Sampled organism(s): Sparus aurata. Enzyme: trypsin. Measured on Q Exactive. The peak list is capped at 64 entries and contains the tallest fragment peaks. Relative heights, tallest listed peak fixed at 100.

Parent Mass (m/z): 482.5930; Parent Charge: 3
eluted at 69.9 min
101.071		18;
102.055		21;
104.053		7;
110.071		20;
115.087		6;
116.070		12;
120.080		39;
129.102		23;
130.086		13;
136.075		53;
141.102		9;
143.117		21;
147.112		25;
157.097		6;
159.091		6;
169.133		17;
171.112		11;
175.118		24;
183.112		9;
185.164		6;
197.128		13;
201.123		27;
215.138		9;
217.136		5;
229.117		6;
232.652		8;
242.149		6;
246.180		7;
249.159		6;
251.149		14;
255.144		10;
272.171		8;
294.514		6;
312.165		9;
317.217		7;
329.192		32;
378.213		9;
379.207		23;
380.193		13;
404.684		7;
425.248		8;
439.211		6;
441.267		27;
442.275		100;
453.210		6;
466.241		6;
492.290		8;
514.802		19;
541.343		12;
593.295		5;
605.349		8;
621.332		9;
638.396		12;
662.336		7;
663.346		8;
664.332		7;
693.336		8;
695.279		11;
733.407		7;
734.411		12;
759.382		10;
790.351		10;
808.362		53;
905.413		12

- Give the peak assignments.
  y1 +R 175.118, y2 +P 272.171, y3 +G 329.192, y4 +L 442.275, y5 +V 541.343, y6 +P 638.396, b5 693.336, b6 +D 808.362, b6++ 404.684, b7 +P 905.413, b7++ 453.210, y2-NH3 255.144, y3-NH3 312.165, y4-NH3 425.248, b6-H2O 790.351, a2 217.136, LG-CO internal 143.117, PV-CO internal 169.133, LG internal 171.112, PV internal 197.128, imm(E) 102.055, imm(M) 104.053, imm(Y) 136.075

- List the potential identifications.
  LMRYEDPVLGPR
Match probability: 0.90

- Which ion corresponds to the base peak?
  Peak m/z 442.275 -> y4: the last 4 residues (LGPR), charge 1+.